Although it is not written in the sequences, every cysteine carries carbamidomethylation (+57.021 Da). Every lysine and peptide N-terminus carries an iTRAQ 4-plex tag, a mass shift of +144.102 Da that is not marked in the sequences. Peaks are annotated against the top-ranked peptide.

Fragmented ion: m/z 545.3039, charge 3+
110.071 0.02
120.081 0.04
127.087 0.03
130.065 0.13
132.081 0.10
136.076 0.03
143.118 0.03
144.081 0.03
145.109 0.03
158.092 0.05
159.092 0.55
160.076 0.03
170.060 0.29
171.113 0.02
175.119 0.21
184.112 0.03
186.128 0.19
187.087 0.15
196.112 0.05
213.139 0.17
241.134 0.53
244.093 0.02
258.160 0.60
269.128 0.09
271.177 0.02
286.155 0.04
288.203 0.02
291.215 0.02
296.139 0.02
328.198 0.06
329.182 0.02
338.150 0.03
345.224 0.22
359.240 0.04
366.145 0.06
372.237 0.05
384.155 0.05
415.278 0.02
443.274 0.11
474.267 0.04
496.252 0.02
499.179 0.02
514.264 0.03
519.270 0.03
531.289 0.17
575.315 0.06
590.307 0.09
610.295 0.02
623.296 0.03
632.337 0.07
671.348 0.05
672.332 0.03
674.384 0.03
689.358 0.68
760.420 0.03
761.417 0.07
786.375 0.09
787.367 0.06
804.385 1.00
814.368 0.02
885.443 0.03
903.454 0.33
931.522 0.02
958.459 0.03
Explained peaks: 175.119 is y1, 359.240 is y3, 474.267 is y4, 575.315 is y5, 674.384 is y6, 761.417 is y7, 931.522 is y9, 519.270 is b3, 590.307 is b4, 158.092 is y1-17, 329.182 is y6-17(2+), 159.092 is immonium W, 145.109 is cleaved tag
Best candidate: TSWAIGLSVTDLAR, probability 95%
PTMs: only the fixed ones
Molecular formula: C70[13C]3H120N19[15N]O22
Theoretical neutral mass: 1632.8957 Da
Precursor mass error: -3.6 ppm
Intensity explained: 17%
Backbone bonds with an ion: 9 of 13
Protein: L-lactate dehydrogenase C chain (Ldhc, P00342)
Specificity: one end was not made by the enzyme

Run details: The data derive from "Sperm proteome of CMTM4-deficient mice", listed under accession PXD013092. The sample was obtained from Mus musculus. Sample details: material: sperm; itraq mix: Cmtm4 knockout and wild type. Peptides were generated by digestion with trypsin. Acquisition instrument: Q Exactive.